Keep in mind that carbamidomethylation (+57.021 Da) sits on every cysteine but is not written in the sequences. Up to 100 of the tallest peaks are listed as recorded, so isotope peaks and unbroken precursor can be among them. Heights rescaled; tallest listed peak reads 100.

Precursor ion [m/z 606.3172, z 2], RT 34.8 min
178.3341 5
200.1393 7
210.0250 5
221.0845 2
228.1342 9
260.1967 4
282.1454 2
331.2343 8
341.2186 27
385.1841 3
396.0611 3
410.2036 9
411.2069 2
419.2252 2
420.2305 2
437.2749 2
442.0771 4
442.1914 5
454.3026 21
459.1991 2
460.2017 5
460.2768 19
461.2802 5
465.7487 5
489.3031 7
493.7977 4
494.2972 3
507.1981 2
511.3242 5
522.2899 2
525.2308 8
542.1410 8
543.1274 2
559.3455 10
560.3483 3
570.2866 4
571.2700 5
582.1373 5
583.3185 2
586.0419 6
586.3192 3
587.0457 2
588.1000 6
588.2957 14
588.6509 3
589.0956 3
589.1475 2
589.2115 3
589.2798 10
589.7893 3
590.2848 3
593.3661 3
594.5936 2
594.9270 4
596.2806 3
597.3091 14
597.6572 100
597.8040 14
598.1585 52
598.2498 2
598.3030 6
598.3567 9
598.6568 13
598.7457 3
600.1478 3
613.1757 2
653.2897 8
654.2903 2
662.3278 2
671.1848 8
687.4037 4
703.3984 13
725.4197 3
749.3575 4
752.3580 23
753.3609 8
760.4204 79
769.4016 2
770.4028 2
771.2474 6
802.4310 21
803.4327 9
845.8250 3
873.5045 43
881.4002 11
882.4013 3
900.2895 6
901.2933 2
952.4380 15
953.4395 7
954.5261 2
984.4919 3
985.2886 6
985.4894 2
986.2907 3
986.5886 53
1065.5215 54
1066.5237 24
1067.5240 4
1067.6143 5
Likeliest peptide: [Gln->pyro-Glu]-QGLQDQVEALK - firm, 99%
Modifications: cyclisation to pyroglutamate on the N-terminus | Chemical formula: C52H86N14O19 | Monoisotopic mass: 1210.6194 Da | Matched intensity: 32% | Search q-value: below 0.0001 | Protein's organism: Staphylococcus aureus | Order not shown by the fragments: Q1-G2
Ion assignments:
- 260.20: y2
- 331.23: y3
- 460.28: y4
- 559.35: y5
- 687.40: y6
- 802.43: y7
- 465.75: y8^2
- 522.29: y9^2
- 282.15: b3
- 410.20: b4
- 525.23: b5
- 653.29: b6
- 752.36: b7
- 881.40: b8
- 952.44: b9
- 1065.52: b10
- 597.31: prec-18^2
- 597.80: prec-17^2
- 411.21: b4 13C
- 461.28: y4 13C
- 560.35: y5 13C
- 598.30: prec-17^2 13C
- 654.29: b6 13C
- 753.36: b7 13C
- 803.43: y7 13C
- 882.40: b8 13C
- 953.44: b9 13C
- 1066.52: b10 13C
- 1067.52: b10 13C2

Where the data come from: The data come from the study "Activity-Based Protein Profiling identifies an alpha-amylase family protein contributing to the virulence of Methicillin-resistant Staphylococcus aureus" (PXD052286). The sample was obtained from Staphylococcus aureus. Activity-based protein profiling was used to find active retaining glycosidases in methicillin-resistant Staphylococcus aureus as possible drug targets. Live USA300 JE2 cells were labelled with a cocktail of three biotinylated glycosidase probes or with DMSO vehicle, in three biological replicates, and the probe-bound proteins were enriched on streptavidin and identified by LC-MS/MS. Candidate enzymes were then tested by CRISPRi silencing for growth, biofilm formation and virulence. Sample conditions: strain: USA300 JE2; material: cells; medium: tryptic soy agar with 100 mM MgCl2; time: 24 h growth; extract: streptavidin enrichment of probe-labelled proteins. The protease here was trypsin. Mass spectrometer: LTQ Orbitrap. Fragmentation method: CID.